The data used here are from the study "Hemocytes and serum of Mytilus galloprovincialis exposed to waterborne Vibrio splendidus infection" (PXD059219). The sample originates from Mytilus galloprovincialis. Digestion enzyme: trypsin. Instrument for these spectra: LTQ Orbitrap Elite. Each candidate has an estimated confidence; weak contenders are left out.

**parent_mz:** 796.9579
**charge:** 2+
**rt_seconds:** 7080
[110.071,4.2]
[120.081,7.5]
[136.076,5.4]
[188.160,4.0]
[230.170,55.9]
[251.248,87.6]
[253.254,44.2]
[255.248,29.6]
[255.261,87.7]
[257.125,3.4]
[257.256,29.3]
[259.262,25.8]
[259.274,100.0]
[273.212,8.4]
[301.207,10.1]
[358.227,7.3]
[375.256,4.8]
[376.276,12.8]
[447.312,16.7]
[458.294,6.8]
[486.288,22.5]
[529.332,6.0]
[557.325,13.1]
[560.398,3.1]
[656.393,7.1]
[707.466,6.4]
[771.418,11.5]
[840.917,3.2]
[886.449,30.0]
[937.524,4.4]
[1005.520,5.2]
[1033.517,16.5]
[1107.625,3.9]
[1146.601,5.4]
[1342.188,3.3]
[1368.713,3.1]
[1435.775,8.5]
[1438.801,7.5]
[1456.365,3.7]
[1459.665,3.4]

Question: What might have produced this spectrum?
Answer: (tmt)-AGQAVDDFIAK(tmt) (confidence 99%)

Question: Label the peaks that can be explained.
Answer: 120.081 (imm F), 230.170 (cleaved tag), 257.125 (int(GQA)), 273.212 (a1), 301.207 (b1), 358.227 (b2), 376.276 (y1), 447.312 (y2), 458.294 (a3), 486.288 (b3), 529.332 (a4), 557.325 (b4), 560.398 (y3), 656.393 (b5), 707.466 (y4), 771.418 (b6), 886.449 (b7), 937.524 (y6), 1005.520 (a8), 1033.517 (b8), 1107.625 (y8), 1146.601 (b9)

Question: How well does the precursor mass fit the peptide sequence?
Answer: The error is +2.3 ppm, given a calculated m/z of 796.9561.

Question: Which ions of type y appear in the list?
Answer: y1, y2, y3, y4, y6 and y8.